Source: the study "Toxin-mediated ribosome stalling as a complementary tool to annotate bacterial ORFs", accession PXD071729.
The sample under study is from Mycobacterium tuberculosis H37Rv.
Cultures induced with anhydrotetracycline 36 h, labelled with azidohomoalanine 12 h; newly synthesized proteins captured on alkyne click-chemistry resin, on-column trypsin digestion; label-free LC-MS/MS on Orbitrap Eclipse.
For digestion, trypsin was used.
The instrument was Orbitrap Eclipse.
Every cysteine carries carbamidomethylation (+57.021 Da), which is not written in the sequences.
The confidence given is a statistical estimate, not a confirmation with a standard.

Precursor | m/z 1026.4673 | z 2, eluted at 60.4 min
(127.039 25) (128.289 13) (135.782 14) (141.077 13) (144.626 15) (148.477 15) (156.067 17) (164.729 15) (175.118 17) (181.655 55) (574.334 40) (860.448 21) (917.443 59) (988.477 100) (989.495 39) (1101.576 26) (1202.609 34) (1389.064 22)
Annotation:
988.477 y11+
917.443 y10+
574.334 y6+
1202.609 y13+
1101.576 y12+
175.118 y1+
Candidates:
1. DDLSASNM[Oxidation]TIAGGNDGGATLR: 90%
PTMs: oxidation on M8 | Precursor mass error: -1.2 ppm | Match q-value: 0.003 | Taxon: Mycobacterium tuberculosis